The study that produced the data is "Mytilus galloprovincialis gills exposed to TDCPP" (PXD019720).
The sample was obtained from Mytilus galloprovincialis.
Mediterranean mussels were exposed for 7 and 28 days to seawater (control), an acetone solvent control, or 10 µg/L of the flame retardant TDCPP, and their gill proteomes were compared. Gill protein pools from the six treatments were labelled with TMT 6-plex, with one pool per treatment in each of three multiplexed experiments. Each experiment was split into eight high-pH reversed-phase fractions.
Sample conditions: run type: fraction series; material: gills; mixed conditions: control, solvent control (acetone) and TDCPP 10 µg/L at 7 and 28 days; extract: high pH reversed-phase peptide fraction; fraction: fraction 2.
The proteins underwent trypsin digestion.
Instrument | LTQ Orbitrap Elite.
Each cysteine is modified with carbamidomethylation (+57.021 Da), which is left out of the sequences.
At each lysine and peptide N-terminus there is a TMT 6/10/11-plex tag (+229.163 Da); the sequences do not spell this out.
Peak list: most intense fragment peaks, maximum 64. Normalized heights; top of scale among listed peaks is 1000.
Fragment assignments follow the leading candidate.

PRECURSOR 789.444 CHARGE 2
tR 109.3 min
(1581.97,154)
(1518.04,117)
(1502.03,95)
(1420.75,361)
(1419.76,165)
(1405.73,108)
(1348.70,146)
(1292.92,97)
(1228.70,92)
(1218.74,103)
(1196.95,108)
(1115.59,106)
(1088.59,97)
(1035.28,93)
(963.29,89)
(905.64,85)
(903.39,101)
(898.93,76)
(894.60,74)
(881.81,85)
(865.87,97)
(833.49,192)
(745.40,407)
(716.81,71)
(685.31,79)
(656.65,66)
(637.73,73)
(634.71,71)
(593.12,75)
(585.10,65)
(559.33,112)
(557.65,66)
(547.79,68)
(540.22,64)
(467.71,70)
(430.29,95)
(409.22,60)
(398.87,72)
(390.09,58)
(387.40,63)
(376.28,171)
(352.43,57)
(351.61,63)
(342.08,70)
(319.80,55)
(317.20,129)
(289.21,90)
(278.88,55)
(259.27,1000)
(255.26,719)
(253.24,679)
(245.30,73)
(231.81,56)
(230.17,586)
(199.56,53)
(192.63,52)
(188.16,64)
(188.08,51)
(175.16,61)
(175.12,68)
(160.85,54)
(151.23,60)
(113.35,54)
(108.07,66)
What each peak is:
* 376.28 = y1
* 833.49 = y5
* 317.20 = b1
* 430.29 = b2
* 559.33 = b3
* 745.40 = b5
* 1115.59 = b8
* 289.21 = a1
* 230.17 = intact tag
Leading candidate: SLEADLQESK
P(correct): 0.98
Molecular formula: C62[13C]8H118N14[15N]2O24 | Calculated monoisotopic mass: 1576.8714 Da | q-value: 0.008 | From protein: Golgin subfamily B member 1 (MGAL_10B045670, A0A8B6HSS0) | Protein positions: 360-369 | Stretches of unproven order: A4-D5, L6-E8